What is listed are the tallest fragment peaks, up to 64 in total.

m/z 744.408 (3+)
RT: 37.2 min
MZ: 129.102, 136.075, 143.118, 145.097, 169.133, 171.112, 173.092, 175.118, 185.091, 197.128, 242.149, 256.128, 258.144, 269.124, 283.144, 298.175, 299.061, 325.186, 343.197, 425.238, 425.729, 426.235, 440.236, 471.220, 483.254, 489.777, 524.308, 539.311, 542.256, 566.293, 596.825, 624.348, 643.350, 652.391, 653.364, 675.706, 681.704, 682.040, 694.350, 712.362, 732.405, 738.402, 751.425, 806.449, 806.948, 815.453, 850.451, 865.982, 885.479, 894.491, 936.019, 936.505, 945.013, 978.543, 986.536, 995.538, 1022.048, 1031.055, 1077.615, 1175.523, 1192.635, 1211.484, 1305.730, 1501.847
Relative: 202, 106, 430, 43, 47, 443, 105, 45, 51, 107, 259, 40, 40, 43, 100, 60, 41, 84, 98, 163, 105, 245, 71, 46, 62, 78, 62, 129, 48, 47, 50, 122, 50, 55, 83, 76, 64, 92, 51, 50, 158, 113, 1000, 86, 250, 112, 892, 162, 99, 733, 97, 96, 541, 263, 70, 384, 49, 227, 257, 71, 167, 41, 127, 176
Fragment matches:
ion	m/z
a2	143.118
int AT-CO	145.097
int PV-CO	169.133
b2	171.112
int AT	173.092
y1	175.118
int PV	197.128
b3	242.149
b4-H2O	325.186
b4	343.197
int PVLD	425.238
y7 2+	425.729
b5-H2O	426.235
y3	440.236
b6-H2O	483.254
y8 2+	489.777
int PVLDV	524.308
y9 2+	539.311
y10 2+	596.825
y11 2+	653.364
b8-H2O	712.362
precursor-H2O 3+	738.402
y13 2+	751.425
y14-H2O 2+	806.449
y14-NH3 2+	806.948
y14 2+	815.453
y7	850.451
y15 2+	865.982
y16-H2O 2+	885.479
y16 2+	894.491
y17-NH3 2+	936.505
y17 2+	945.013
y8	978.543
y18-H2O 2+	986.536
y18 2+	995.538
y19-H2O 2+	1022.048
y19 2+	1031.055
y9	1077.615
y10	1192.635
y11	1305.730
y13	1501.847
Proposed sequence: GLATTGTQPVLDVKPEAIHQR
Assignment confidence: 0.99
Lower-ranked matches: none in contention
Modifications: none | Share of listed intensity explained: 83% | Bonds covered: 14 of 20 | Protein: Fructose-1,6-bisphosphatase isozyme 2 (FBP2, O00757) | Location: 294-314 | Species: Homo sapiens

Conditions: organism=Homo sapiens. Fragmented using HCD.